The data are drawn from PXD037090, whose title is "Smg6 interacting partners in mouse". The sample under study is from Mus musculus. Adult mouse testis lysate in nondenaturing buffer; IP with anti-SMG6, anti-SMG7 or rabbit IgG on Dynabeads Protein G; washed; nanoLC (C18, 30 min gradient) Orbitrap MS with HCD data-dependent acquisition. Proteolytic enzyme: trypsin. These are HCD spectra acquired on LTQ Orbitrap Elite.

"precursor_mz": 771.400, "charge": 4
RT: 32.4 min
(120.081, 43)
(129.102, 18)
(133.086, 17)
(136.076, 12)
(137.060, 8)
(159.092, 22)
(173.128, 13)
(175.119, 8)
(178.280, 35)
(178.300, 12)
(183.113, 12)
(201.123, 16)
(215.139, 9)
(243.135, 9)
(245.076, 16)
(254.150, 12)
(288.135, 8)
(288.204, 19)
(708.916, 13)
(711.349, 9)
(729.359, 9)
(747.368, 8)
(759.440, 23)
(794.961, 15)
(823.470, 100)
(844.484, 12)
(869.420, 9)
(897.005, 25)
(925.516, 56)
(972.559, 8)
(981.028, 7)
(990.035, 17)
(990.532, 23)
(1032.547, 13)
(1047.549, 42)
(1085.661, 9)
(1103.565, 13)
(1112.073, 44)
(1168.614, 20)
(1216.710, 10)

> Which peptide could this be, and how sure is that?
1. LSATSTWLEDEGFGATTVMLKDKLAELR [0.99]

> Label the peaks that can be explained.
120.081 is imm F, 159.092 is imm W, 173.128 is a2, 175.119 is y1, 183.113 is b2-18, 201.123 is b2, 215.139 is internal LE-28, 243.135 is internal LE, 245.076 is internal ED, 254.150 is b3-18, 288.135 is internal TW, 288.204 is y2, 708.916 is y12^2+, 729.359 is b7-18, 747.368 is b7, 759.440 is y13^2+, 794.961 is y14^2+, 823.470 is y15^2+, 844.484 is y7, 897.005 is y16^2+, 925.516 is y17^2+, 981.028 is y18-18^2+, 990.035 is y18^2+, 990.532 is y18^2+ 13C, 1047.549 is y19^2+, 1085.661 is y9, 1103.565 is y20-17^2+, 1112.073 is y20^2+, 1168.614 is y21^2+, 1216.710 is y10

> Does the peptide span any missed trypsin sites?
Missed cleavage count: 2; located after K21 and K23.